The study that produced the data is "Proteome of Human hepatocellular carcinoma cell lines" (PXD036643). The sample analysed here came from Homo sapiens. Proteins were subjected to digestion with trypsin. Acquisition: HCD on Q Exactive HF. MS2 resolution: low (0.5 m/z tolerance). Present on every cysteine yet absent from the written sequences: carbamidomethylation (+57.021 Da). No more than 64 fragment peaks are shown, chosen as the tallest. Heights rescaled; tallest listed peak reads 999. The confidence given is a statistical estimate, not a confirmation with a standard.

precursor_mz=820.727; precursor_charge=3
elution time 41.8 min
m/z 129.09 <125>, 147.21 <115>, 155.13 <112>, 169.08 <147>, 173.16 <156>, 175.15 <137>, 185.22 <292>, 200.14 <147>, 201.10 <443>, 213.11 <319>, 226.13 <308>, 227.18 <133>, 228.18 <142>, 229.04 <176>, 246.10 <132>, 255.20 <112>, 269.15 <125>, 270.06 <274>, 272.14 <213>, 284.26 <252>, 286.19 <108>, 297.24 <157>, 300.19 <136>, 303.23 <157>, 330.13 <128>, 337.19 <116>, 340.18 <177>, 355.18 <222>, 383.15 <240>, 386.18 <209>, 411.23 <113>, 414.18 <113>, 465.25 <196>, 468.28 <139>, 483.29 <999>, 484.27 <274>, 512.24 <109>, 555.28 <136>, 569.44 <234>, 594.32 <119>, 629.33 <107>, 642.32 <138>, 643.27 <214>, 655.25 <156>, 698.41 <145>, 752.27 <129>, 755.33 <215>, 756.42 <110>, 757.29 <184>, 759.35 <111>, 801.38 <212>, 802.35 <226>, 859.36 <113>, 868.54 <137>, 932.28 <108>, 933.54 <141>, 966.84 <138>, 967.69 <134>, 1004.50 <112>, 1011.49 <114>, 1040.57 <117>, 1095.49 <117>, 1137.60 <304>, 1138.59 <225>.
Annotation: 129.09 = y1-H2O, 147.21 = y1, 173.16 = a2, 200.14 = y2-H2O, 201.10 = b2, 272.14 = y3-NH3, 330.13 = b3, 386.18 = y4, 465.25 = y5-H2O, 483.29 = y5, 484.27 = y5 iso1, 569.44 = y12 2+, 594.32 = y6-NH3, 629.33 = b6, 698.41 = y7, 755.33 = y8, 756.42 = y8 iso1, 801.38 = y18 2+, 859.36 = b8, 868.54 = y9, 1040.57 = y11, 1137.60 = y12, 1138.59 = y12 iso1
Interpretation: AEEPMATEPAPAGAPGDLGSQPPAAK, 90%
Modifications: none
Calculated mass: 2459.1639 Da
Matched intensity: 43%
Bonds covered: 12 of 25
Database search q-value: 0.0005
From protein: Clustered mitochondria protein homolog (CLUH, O75153)
Protein positions: 1276-1301
Neutral mass: 2459.159 Da
Order not fixed by the main ion series: A1-E2, P4-A6, T7-E8, P9-A14, G16-D17, S20-Q21, P23-A25